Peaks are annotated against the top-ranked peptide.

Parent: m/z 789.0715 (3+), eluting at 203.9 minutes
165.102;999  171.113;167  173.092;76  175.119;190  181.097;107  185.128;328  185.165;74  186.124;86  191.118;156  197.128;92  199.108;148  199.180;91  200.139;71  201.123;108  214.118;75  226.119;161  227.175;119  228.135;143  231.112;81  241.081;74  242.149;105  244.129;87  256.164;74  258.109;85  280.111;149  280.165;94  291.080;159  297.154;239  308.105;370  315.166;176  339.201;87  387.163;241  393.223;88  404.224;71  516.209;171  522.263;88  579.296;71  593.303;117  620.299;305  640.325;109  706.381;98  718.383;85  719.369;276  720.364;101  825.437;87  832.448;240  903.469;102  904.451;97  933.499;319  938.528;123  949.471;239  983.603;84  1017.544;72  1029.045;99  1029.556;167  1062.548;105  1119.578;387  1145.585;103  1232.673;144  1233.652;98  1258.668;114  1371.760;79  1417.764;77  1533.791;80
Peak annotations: 175.119 [y1] | 280.111 [a2] | 297.154 [int TVN-H2O] | 308.105 [b2] | 315.166 [int TVN] | 404.224 [y3] | 620.299 [y5] | 640.325 [int PTVNLD] | 719.369 [y6] | 832.448 [y7] | 933.499 [y8] | 1029.556 [y17^2] | 1119.578 [y9] | 1232.673 [y10] | 1533.791 [y12]
Proposed peptides:
#1 FC(cam)PTVNLDK(cm)LWTLVSEQTR - leaning
Measured neutral mass: 2364.193 Da

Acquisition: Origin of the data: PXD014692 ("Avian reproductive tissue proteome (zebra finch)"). The origin of the sample is Taeniopygia guttata. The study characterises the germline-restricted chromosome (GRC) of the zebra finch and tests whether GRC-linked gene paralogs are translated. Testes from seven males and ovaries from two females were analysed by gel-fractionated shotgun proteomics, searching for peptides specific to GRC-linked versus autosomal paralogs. Experimental condition: run type: fraction series; extract: RIPA buffer protein extract, SDS-PAGE in-gel tryptic digest. Digestion protease: trypsin. Spectra were acquired by HCD fragmentation; the instrument was Q Exactive.